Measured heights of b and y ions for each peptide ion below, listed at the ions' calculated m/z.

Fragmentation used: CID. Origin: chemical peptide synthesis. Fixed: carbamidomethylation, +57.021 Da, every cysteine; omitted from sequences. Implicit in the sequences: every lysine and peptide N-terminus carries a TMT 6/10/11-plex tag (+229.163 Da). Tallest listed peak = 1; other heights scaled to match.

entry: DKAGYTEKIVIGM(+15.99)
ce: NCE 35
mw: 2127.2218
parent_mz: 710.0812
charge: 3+
mz: [223.075, 336.159, 345.197, 387.250, 415.760, 497.292, 548.311, 612.337, 678.376, 790.966, 847.508, 892.523, 897.042, 905.569, 953.584, 982.095]
intensity: [0.040, 0.040, 0.120, 0.040, 0.040, 0.120, 0.080, 0.240, 0.600, 0.320, 0.520, 0.200, 1.000, 0.080, 0.680, 0.280]
label: ["y2", "y3", "b1", "b3(2+)", "b4(2+)", "b5(2+)", "y5", "b7(2+)", "y10(2+)", "b8(2+)", "b9(2+)", "y12(2+)", "b10(2+)", "y6", "b11(2+)", "b12(2+)"]

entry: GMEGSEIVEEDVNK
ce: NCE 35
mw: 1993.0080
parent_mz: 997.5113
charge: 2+
mz: [287.192, 376.276, 418.232, 490.319, 547.275, 589.387, 604.296, 691.328, 704.414, 820.371, 833.457, 933.455, 962.499, 1032.523, 1061.568, 1161.566, 1174.652, 1290.609, 1303.694, 1390.726, 1405.635, 1447.748, 1504.704, 1576.790, 1618.747, 1707.831]
intensity: [0.040, 0.170, 0.100, 0.230, 0.320, 0.770, 0.100, 0.150, 0.370, 0.760, 0.330, 0.580, 0.460, 0.490, 0.430, 0.370, 0.310, 0.320, 0.140, 0.070, 1.000, 0.360, 0.150, 0.070, 0.140, 0.020]
label: ["b1", "y1", "b2", "y2", "b3", "y3", "b4", "b5", "y4", "b6", "y5", "b7", "y6", "b8", "y7", "b9", "y8", "b10", "y9", "y10", "b11", "y11", "b12", "y12", "b13", "y13"]

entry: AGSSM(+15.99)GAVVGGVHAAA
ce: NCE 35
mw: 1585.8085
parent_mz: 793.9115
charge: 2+
mz: [369.188, 525.278, 528.269, 532.293, 582.299, 678.351, 679.328, 681.368, 713.869, 736.350, 749.388, 780.436, 807.387, 906.455, 908.495, 1005.524, 1055.530, 1062.545, 1119.567, 1218.635, 1286.616]
intensity: [0.060, 0.010, 0.020, 0.010, 0.070, 0.850, 0.060, 0.230, 1.000, 0.010, 0.560, 0.030, 0.040, 0.110, 0.010, 0.140, 0.020, 0.050, 0.050, 0.260, 0.010]
label: ["y4", "y6", "y12(2+)", "b4", "y7", "b13(2+)", "b5", "y8", "b14(2+)", "b6", "b15(2+)", "y9", "b7", "b8", "y11", "b9", "y12", "b10", "b11", "b12", "y15"]

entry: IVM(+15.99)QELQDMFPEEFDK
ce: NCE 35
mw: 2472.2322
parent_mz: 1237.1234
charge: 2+
mz: [376.276, 442.323, 491.303, 589.358, 638.371, 717.417, 767.414, 846.459, 878.919, 896.456, 959.543, 993.509, 1016.466, 1087.602, 1140.578, 1202.629, 1271.618, 1333.669, 1386.645, 1480.738, 1514.703, 1627.787, 1706.833, 1756.830, 1835.876, 1884.889, 1982.944]
intensity: [0.200, 0.080, 0.040, 0.020, 0.130, 0.030, 0.120, 0.110, 0.020, 0.060, 0.110, 1.000, 0.010, 0.140, 0.370, 0.340, 0.600, 0.200, 0.220, 0.360, 0.110, 0.130, 0.030, 0.050, 0.030, 0.020, 0.010]
label: ["y1", "b2", "y2", "b3", "y3", "b4", "y4", "b5", "y12(2+)", "y5", "b6", "y6", "y14(2+)", "b7", "y7", "b8", "y8", "b9", "y9", "b10", "y10", "y11", "b12", "y12", "b13", "y13", "b14"]

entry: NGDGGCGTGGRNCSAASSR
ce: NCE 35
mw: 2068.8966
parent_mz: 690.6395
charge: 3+
mz: [262.151, 344.213, 349.183, 420.220, 491.257, 516.262, 533.246, 561.757, 573.283, 578.289, 609.778, 612.281, 630.304, 640.792, 666.799, 738.320, 746.815, 749.318, 777.828, 790.335, 825.849, 835.342, 847.357, 852.363, 861.368, 863.853, 904.884, 948.404, 1005.426, 1062.447]
intensity: [0.010, 0.030, 0.020, 0.040, 0.040, 0.230, 0.050, 0.030, 0.030, 0.040, 0.030, 0.030, 0.030, 0.030, 0.090, 0.050, 0.020, 0.020, 1.000, 0.040, 0.100, 0.030, 0.010, 0.070, 0.100, 0.590, 0.080, 0.130, 0.010, 0.010]
label: ["y2", "b1", "y3", "y4", "y5", "b3", "y10(2+)", "y11(2+)", "b4", "y6", "b11(2+)", "y12(2+)", "b5", "y13(2+)", "b12(2+)", "y7", "b13(2+)", "y15(2+)", "y16(2+)", "b6", "b15(2+)", "y17(2+)", "b7", "y8", "b16(2+)", "y18(2+)", "b17(2+)", "b8", "b9", "b10"]

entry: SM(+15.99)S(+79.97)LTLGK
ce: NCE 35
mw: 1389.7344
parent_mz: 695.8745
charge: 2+
mz: [376.276, 433.297, 546.381, 647.429, 760.513]
intensity: [0.010, 0.030, 0.020, 1.000, 0.040]
label: ["y1", "y2", "y3", "y4", "y5"]